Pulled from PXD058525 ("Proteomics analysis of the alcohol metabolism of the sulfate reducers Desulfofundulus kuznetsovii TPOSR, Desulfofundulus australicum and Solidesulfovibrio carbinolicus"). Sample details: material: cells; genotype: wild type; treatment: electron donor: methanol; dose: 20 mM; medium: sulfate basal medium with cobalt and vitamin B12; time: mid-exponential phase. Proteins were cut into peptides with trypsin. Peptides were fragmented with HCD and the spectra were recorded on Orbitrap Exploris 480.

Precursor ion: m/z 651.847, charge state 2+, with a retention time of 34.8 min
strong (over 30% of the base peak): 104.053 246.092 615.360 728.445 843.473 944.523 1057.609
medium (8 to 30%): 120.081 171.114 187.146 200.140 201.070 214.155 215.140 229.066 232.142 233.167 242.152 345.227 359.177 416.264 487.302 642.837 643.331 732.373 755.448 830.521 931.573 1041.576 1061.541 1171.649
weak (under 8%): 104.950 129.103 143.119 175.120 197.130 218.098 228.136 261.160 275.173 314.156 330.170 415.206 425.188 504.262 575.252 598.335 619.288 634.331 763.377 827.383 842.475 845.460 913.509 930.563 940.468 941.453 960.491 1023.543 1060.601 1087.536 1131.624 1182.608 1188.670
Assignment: MNLTDLQAAIGR
ID confidence: near certain, 99%
Molecular formula: C54H95N17O18S | Matched intensity: 70% | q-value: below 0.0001 | Protein match: DegT/DnrJ/EryC1/StrS family aminotransferase (C3Y92_20070, A0A4P6HR03) | Residues: 251-262 | Observed mass: 1301.679 Da | Order not shown by the fragments: none
Annotation: 104.05 (Imm-M) | 175.12 (y1) | 187.15 (internal LT-CO) | 197.13 (internal LT-H2O) | 200.14 (internal NL-CO) | 215.14 (internal LT) | 218.10 (a2) | 228.14 (internal NL) | 229.07 (b2-NH3) | 232.14 (y2) | 246.09 (b2) | 330.17 (internal LTD) | 345.23 (y3) | 359.18 (b3) | 416.26 (y4) | 487.30 (y5) | 575.25 (b5) | 598.34 (y6-NH3) | 615.36 (y6) | 643.33 (parent-NH3++) | 728.45 (y7) | 843.47 (y8) | 940.47 (b9-H2O) | 941.45 (b9-NH3) | 944.52 (y9) | 1057.61 (y10) | 1171.65 (y11)
Looks chimeric with: IGAETGASILLGAK, 2+, precursor 650.88. Ions: 171.11 (b2) | 242.15 (b3) | 275.17 (y3) | 913.51 (b10) | 930.56 (y10)